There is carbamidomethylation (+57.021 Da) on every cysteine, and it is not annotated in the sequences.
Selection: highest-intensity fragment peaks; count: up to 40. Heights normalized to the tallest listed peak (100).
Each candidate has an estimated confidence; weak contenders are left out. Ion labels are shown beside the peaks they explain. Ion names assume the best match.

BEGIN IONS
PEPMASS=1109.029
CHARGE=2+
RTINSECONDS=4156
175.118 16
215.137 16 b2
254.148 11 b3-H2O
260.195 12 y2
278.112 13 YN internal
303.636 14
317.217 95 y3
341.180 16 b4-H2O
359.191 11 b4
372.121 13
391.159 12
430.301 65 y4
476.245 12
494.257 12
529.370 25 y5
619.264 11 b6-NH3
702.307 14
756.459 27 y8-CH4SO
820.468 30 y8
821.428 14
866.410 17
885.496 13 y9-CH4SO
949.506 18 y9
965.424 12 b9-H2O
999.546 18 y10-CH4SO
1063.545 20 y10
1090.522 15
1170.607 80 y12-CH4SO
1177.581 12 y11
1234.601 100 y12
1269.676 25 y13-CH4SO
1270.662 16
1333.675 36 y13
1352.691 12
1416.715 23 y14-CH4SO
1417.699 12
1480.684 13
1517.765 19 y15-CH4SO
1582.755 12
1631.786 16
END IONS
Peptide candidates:
#1 LTGSYNTM(ox)VGNNEGSM(ox)VLGLK (secure, 99%)
Molecular formula: C92H153N25O34S2; Monoisotopic mass: 2216.0453 Da; Backbone bonds with an ion: 12 of 20; From protein: Sorting and assembly machinery component 50 homolog (SAMM50, Q9Y512); Location: 128-148; Protein's organism: Homo sapiens; Stretches of unproven order: L1-T2, G3-S4, Y5-M8, G14-M16, L20-K21

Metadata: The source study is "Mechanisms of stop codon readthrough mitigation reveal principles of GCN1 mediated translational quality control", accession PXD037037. Organisms in this study: Caenorhabditis elegans and Homo sapiens. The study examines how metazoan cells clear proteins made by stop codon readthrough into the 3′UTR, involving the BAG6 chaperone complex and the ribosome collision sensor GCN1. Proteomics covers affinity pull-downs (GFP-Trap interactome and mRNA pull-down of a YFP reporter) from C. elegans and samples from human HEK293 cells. The protein sample was treated with trypsin for digestion. Spectra from Q Exactive HF, fragmentation method HCD.